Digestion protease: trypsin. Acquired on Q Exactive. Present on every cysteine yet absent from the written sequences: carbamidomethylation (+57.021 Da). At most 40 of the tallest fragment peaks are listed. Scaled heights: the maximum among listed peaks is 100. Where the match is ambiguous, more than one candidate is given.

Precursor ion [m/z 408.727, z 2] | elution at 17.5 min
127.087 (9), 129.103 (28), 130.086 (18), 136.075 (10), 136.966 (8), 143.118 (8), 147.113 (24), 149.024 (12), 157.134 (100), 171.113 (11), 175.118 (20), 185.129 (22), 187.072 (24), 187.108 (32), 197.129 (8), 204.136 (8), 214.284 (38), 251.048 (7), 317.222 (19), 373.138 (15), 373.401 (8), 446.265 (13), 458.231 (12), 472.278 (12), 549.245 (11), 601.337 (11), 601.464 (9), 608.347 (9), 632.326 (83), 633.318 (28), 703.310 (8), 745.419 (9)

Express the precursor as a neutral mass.
A neutral mass of 815.439 Da follows from (m/z − 1.00728) × 2.

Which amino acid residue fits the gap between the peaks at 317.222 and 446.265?
For a gap of 129.043, the match is glutamate (E), with residue mass 129.043.

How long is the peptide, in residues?
8 residues in total.

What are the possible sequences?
{"ALGEEGIK": 0.99}

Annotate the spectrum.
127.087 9 unknown
129.103 28 y1-18
130.086 18 y1-17
136.075 10 unknown
136.966 8 unknown
143.118 8 internal-LG-28
147.113 24 y1
149.024 12 unknown
157.134 100 a2
171.113 11 internal-LG
175.118 20 unknown
185.129 22 b2
187.072 24 internal-GE
187.108 32 unknown
197.129 8 unknown
204.136 8 unknown
214.284 38 unknown
251.048 7 unknown
317.222 19 y3
373.138 15 internal-GEEG
373.401 8 unknown
446.265 13 y4
458.231 12 unknown
472.278 12 unknown
549.245 11 unknown
601.337 11 unknown
601.464 9 unknown
608.347 9 unknown
632.326 83 y6
633.318 28 unknown
703.310 8 unknown
745.419 9 y7

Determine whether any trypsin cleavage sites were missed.
No missed cleavages.

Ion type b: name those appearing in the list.
b2.

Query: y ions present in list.
y1, y3, y4, y6 and y7.

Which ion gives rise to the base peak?
Assignment for m/z 157.134: a2, i.e. the first 2 residues (AL), charge 1+, minus CO.